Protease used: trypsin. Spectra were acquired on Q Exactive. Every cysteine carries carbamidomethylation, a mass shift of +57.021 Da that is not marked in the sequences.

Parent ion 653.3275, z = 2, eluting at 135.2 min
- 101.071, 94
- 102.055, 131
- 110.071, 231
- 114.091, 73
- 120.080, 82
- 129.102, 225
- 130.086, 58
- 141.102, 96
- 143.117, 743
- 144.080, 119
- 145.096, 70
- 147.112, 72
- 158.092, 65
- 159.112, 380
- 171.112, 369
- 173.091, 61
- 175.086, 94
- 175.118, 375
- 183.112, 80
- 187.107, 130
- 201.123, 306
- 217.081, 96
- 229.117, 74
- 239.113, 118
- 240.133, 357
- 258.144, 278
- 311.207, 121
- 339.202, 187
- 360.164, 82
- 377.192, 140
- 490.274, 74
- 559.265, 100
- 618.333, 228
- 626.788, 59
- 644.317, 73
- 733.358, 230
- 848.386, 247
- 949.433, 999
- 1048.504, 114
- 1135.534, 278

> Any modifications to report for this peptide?
Yes, oxidation on W10.

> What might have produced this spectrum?
GLSVTDDQLW[+15.9949]R
Probability correct: 90%

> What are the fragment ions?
{"immonium Q": 101.071, "a2": 143.117, "y1-NH3": 158.092, "SV-CO internal": 159.112, "b2": 171.112, "y1": 175.118, "LS-H2O internal": 183.112, "SV internal": 187.107, "LS internal": 201.123, "TD internal": 217.081, "b3-H2O": 240.133, "b3": 258.144, "b4-H2O": 339.202, "y2-NH3": 360.164, "y2": 377.192, "y3": 490.274, "y9-H2O^2": 559.265, "y4": 618.333, "parent-H2O^2": 644.317, "y5": 733.358, "y6": 848.386, "y7": 949.433, "y8": 1048.504, "y9": 1135.534}

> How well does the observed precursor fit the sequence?
Against the calculated m/z of 653.3253, the error is +3.3 ppm.